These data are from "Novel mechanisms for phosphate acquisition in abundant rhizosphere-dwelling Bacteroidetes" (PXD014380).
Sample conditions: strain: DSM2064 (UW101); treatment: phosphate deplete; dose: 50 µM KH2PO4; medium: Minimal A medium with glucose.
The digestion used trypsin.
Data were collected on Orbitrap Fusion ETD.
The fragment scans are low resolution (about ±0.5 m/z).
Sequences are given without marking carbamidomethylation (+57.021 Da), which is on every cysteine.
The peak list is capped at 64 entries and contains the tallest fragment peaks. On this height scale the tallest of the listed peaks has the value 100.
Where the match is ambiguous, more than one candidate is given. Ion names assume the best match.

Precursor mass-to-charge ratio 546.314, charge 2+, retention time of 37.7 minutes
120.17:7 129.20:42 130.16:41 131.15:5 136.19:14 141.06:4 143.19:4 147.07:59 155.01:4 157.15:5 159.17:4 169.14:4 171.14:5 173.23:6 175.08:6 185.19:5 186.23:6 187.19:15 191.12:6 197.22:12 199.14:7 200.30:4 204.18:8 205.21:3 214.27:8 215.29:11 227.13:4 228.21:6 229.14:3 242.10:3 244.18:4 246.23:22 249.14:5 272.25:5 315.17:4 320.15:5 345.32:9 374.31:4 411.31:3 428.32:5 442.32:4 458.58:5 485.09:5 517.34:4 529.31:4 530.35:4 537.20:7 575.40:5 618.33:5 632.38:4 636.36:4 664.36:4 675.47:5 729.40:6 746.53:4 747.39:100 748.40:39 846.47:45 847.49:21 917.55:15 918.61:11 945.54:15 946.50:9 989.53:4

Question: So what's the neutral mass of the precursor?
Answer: 1090.613 Da, calculated as (m/z − 1.00728) × 2.

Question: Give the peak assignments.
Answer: 120.17 [immonium F] | 129.20 [y1-H2O] | 147.07 [y1] | 186.23 [a2] | 197.22 [b2-NH3] | 214.27 [b2] | 228.21 [y2-H2O] | 246.23 [y2] | 315.17 [b3] | 345.32 [y3] | 411.31 [b4-NH3] | 428.32 [b4] | 442.32 [y4-H2O] | 517.34 [y5] | 575.40 [b5] | 632.38 [b6] | 664.36 [y6] | 729.40 [b7-H2O] | 747.39 [b7] | 748.40 [b7 isotope] | 846.47 [b8] | 847.49 [b8 isotope] | 917.55 [a9] | 945.54 [b9] | 946.50 [b9 isotope]

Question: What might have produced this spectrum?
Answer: GRTIFGDVVK
Conf.: 99%
Close rivals: n/a